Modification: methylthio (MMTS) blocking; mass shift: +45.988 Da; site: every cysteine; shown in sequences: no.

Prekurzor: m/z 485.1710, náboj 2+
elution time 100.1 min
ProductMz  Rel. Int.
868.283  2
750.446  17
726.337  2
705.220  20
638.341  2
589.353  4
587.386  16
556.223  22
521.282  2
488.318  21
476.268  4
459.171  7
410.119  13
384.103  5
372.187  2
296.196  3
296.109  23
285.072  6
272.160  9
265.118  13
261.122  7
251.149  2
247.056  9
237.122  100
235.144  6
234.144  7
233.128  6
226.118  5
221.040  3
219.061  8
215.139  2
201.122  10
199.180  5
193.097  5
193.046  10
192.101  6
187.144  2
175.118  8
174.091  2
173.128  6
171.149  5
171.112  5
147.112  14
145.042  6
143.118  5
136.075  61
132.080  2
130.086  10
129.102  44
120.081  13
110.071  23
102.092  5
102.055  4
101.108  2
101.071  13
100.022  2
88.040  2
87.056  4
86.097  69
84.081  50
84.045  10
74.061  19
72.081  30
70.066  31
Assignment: TYCPYCK, almost certain
Elemental formula: C41H60N8O11S4
Matched intensity: 52%
Cleavages seen: 6 of 6
Source protein: Glutaredoxin-2 (GRX2, P17695)
Precursor neutral mass: 968.327 Da
Order not shown by the fragments: none
Fragment ions:
ion	m/z
y1+	147.112
y2+	296.109
y3+	459.171
y4+	556.223
y5+	705.220
y6+	868.283
b2+	265.118
y1-H2O+	129.102
y1-NH3+	130.086
a1+	74.061
a2+	237.122
internal YCP	410.119
imm P	70.066
imm K-NH3	84.081
imm K	101.108
imm Y	136.075

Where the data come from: The sample was taken from Saccharomyces cerevisiae. Conditions of this sample: material: whole cell lysate, affinity pulldown eluate; medium: YPD; time: mid-exponential phase. The protein sample was treated with trypsin for digestion. The spectra were recorded on Q Exactive.